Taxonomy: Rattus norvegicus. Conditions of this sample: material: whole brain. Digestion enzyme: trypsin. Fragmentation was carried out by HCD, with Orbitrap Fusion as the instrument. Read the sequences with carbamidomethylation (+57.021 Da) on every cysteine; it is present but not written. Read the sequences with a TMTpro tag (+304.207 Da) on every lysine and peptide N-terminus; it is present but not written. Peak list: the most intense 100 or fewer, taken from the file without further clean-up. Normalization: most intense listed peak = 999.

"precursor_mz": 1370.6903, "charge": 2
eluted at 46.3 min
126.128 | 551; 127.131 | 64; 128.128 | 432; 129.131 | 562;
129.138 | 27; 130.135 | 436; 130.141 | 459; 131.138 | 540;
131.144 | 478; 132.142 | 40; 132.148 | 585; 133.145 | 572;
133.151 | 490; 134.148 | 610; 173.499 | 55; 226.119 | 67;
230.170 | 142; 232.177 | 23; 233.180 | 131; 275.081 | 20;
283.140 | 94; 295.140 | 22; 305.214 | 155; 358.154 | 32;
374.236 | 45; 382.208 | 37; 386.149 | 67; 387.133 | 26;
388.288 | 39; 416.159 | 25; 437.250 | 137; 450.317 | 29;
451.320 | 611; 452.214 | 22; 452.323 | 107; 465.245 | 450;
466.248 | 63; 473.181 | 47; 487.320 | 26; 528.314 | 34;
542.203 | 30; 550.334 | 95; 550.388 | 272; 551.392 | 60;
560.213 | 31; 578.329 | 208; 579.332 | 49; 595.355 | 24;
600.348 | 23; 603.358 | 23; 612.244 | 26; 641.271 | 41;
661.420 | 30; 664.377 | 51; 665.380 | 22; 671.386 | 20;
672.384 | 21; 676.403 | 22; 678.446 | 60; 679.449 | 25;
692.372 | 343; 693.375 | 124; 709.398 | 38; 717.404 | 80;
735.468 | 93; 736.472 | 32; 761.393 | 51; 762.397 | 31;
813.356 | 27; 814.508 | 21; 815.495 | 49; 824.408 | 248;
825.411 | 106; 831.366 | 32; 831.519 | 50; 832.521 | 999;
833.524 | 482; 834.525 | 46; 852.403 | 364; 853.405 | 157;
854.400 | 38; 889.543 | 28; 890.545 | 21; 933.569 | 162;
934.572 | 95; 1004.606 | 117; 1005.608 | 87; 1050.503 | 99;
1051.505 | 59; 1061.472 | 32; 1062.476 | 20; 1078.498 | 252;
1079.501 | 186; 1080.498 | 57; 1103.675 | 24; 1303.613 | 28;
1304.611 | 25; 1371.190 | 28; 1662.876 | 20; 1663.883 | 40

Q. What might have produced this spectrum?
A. CLNCPEPQCSSVATPGQVK
Assignment confidence: near certain

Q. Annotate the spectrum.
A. y1 = 451.320; y2 = 550.388; y3 = 678.446; y4 = 735.468; y5 = 832.521; y6 = 933.569; y7 = 1004.606; y8 = 1103.675; y13 = 1662.876; b1 = 465.245; b2 = 578.329; b3 = 692.372; b4 = 852.403; b6 = 1078.498; b8 = 1303.613; y3-NH3 = 661.420; y5-NH3 = 815.495; b6-NH3 = 1061.472; a1 = 437.250; a2 = 550.334; a3 = 664.377; a4 = 824.408; a6 = 1050.503; int. PQ = 226.119; int. NC = 275.081; int. PGQ = 283.140; int. PGQV = 382.208; int. PQC = 386.149; int. CPE = 387.133; int. PEPQ = 452.214; int. PQCS = 473.181; int. PQCSS = 560.213; int. PEPQC = 612.244; tag ion = 305.214; reporter = 126.128; reporter = 127.131; reporter = 128.128; reporter = 129.131; reporter = 129.138; reporter = 130.135; reporter = 130.141; reporter = 131.138; reporter = 131.144; reporter = 132.142; reporter = 132.148; reporter = 133.145; reporter = 133.151; reporter = 134.148; y1 M+1 = 452.323; b1 M+1 = 466.248; y2 M+1 = 551.392; b2 M+1 = 579.332; a3 M+1 = 665.380; y3 M+1 = 679.449; b3 M+1 = 693.375; y4 M+1 = 736.472; a4 M+1 = 825.411; y5 M+1 = 833.524; y5 M+2 = 834.525; b4 M+1 = 853.405; y6 M+1 = 934.572; y7 M+1 = 1005.608; a6 M+1 = 1051.505; b6-NH3 M+1 = 1062.476; b6 M+1 = 1079.501; b6 M+2 = 1080.498; b8 M+1 = 1304.611; y13 M+1 = 1663.883

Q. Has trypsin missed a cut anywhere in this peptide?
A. None present.

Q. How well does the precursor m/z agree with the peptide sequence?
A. Taking 1370.6892 as the calculated m/z, the error equals +0.8 ppm.

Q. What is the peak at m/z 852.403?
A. The m/z 852.403 peak is b4, meaning the first 4 residues (CLNC), charge 1+.